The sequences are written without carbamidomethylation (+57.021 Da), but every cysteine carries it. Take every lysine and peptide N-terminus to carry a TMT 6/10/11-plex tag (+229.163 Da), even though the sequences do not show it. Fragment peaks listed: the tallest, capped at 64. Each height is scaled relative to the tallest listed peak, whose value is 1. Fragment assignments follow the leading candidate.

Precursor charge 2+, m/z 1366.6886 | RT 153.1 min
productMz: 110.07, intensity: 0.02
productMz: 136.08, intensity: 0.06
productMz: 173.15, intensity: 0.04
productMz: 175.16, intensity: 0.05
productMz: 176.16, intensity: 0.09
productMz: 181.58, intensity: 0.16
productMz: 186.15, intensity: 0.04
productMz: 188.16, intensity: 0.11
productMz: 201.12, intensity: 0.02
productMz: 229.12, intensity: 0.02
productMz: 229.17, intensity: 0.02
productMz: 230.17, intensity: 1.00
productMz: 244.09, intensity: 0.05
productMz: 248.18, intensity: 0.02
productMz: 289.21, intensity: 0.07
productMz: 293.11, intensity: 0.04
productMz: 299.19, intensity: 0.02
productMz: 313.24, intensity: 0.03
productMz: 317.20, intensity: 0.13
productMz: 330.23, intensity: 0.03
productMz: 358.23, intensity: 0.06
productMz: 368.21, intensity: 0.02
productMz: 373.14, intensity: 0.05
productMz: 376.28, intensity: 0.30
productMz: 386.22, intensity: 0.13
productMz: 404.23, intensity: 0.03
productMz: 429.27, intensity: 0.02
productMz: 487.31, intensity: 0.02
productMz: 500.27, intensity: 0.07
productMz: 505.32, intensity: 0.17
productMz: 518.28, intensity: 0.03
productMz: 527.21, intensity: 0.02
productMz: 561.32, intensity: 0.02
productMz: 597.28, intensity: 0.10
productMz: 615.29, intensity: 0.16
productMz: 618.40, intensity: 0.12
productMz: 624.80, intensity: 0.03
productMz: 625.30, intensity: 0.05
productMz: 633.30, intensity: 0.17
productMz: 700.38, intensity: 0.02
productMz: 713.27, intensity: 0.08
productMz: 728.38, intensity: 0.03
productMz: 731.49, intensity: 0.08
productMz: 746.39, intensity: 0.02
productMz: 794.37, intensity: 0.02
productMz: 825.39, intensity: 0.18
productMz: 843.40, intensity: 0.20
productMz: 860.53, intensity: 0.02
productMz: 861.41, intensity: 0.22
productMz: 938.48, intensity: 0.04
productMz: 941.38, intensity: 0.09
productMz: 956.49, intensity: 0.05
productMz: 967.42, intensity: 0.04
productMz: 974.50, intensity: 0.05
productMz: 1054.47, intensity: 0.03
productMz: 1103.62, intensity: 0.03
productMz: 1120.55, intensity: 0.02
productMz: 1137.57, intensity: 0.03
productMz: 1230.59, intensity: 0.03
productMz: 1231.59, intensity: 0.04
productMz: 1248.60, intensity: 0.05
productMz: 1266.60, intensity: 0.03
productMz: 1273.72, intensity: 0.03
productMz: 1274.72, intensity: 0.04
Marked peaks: 136.08 is Y immonium; 230.17 is intact tag; 289.21 is a1; 317.20 is b1; 373.14 is NEE internal; 376.28 is y1; 386.22 is b2-H3PO4; 487.31 is y2-H2O; 500.27 is b3-H3PO4; 505.32 is y2; 615.29 is b4-H3PO4; 618.40 is y3; 713.27 is b4; 728.38 is b5-H3PO4; 731.49 is y4; 843.40 is b6-H3PO4; 860.53 is y5; 941.38 is b6; 956.49 is b7-H3PO4; 1054.47 is b7; 1103.62 is y7; 1248.60 is b9-H3PO4; 1273.72 is y9; 1274.72 is y9 isotope
Candidates, best first: {"SS(+79.97)NDLDIYEIGLNEELLEK": "70%", "S(+79.97)SNDLDIYEIGLNEELLEK": "25%"}
The fragments leave the site open.
Protein's organism: Plasmodium falciparum
Precursor neutral mass: 2731.363 Da

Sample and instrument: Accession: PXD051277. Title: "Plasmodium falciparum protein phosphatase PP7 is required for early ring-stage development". The sample under study is from Plasmodium falciparum 3D7. Sample conditions: strain: 3D7 DiCre PP7-HA:loxP; material: schizonts (saponin-lysed parasite pellet); medium: RPMI 1640 with Albumax II in human erythrocytes; extract: SMOAC phosphopeptide enrichment, basic reversed-phase fractionation; tmt channels: vehicle (DMSO) vs rapamycin-induced PP7 disruption, 5 each; fraction: fraction 4. Enzyme used for proteolysis: trypsin. Instrument used: Orbitrap Eclipse. Fragmentation used: HCD.